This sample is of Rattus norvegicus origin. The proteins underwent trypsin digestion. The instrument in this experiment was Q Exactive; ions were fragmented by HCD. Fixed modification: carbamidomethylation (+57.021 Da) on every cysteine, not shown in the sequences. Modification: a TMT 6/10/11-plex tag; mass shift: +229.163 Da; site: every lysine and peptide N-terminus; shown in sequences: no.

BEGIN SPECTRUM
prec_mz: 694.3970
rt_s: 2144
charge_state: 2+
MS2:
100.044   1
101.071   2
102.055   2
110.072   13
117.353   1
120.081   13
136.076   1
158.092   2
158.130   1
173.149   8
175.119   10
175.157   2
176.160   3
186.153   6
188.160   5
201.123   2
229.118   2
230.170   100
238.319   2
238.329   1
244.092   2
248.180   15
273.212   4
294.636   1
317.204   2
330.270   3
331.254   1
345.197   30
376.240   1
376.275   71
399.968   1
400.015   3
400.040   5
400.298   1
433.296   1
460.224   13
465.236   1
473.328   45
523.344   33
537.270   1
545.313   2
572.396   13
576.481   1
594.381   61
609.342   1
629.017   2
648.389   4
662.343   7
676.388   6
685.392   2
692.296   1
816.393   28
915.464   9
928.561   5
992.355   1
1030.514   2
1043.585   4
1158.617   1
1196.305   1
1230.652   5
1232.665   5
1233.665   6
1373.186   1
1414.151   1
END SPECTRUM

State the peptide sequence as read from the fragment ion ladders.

At charge 2+, a precursor m/z of 694.3970 gives a neutral mass of 1386.779 Da.

For the y series, read from the C-terminus and start from water plus a proton (19.018):
y1 376.275: +357.257 = K(+229.16)
y2 473.328: +97.053 = P
y3 572.396: +99.068 = V
y? 928.561: +356.165 = residues not identified by this step
y? 1043.585: +115.024 = D
From: last y ion; to: whole peptide (MH+); difference: 344.20 = maybe D, after taking off the terminal +229.16

Stepping through the b ions from the N-terminus, beginning from a proton (1.007):
b1 345.197: +344.190 = maybe D, after taking off the terminal +229.16
b2 460.224: +115.027 = D
b? 816.393: +356.169 = residues not identified by this step
b? 915.464: +99.071 = V
Delta (MH+ - H2O - last b): 454.31 = maybe K(+229.16) + P; order not shown

What the steps support is [gap 344.190]D[gap 356.169]VPK; they leave the rest open.

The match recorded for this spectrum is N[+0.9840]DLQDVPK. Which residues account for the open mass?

344.190: [+229.1629]-N[+0.9840], 344.190 by calculation
356.169: LQD, 356.170 by calculation
The peptide's calculated mass is 1386.776 Da.

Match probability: 0.98
Annotated peaks: imm(Q) = 101.07, intact tag = 230.17, a1 = 317.20, b1 = 345.20, y1 = 376.28, b2 = 460.22, y2 = 473.33, a3 = 545.31, y3 = 572.40, precursor-18^2 = 685.39, b5 = 816.39, b6 = 915.46, y6 = 928.56, y7 = 1043.59